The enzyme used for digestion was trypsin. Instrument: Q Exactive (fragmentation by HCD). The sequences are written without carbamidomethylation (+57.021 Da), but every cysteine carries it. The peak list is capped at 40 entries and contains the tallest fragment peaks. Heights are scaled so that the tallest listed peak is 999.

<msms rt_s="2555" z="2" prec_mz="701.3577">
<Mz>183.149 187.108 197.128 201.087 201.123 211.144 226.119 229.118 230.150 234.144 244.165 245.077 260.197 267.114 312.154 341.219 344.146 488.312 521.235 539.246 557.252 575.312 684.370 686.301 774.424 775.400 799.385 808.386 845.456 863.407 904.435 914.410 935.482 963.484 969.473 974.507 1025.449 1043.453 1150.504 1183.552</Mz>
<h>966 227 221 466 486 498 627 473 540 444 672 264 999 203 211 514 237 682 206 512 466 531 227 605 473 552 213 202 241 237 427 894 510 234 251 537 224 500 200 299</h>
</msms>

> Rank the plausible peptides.
[Gln->pyro-Glu]-QSTKEEIDEVIK
Confidence in the match: firm, 99%

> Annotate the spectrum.
y(2) at 260.20; b(8) at 914.41; y(4) at 488.31; b(6) at 686.30; y(8) at 974.51; b(5)-18 at 539.25; b(9) at 1043.45; b(5) at 557.25; y(7) at 845.46; int. DEV at 344.15; b(9)-18 at 1025.45; b(7) at 799.39

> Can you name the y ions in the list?
y2, y4, y7 and y8.

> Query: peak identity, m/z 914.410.
At m/z 914.410 the ion is b(8), which denotes the first 8 residues (QSTKEEID), charge 1+.

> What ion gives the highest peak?
Ion: y(2). m/z: 260.197. Corresponds to the last 2 residues (IK), charge 1+.